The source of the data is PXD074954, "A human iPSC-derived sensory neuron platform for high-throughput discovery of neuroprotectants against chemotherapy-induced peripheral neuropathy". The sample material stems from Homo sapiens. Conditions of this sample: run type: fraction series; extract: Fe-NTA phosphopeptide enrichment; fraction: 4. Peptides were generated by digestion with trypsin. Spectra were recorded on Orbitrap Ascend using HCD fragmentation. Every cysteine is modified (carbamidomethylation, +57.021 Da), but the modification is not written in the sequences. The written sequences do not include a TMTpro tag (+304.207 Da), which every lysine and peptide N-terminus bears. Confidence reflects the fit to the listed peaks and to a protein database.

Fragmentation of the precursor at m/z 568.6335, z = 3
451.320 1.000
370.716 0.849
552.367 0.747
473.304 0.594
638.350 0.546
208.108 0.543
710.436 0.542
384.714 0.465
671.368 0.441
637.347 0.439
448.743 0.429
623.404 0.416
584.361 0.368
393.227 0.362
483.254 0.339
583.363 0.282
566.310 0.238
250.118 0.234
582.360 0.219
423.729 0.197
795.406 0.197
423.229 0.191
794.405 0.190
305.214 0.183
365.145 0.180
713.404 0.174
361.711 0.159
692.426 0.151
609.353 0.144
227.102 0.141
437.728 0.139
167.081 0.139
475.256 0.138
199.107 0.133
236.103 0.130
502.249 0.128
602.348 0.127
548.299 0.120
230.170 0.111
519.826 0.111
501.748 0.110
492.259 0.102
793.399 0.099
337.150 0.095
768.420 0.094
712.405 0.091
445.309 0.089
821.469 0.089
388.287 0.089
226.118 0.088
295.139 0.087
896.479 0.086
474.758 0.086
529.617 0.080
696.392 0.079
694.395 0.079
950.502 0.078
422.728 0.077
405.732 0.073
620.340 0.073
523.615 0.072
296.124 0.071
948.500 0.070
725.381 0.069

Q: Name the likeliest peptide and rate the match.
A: PAES[Phospho]PQSATK
Confidence: 99%
Also possible: none in contention

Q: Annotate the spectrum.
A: whole tag 305.214, a2 445.309, y1 451.320, b2 473.304, y2 552.367, b3 602.348, y3 623.404, b4-H3PO4 671.368, y4-H2O 692.426, y4 710.436, b5-H3PO4 768.420, y5-NH3 821.469, b6-H3PO4 896.479

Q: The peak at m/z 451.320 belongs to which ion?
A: The peak at m/z 451.320 belongs to y1, i.e. the last residue (K), charge 1+.

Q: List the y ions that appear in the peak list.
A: y1, y2, y3 and y4.

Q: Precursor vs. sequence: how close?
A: Calculated m/z: 568.6335; error: -0.1 ppm.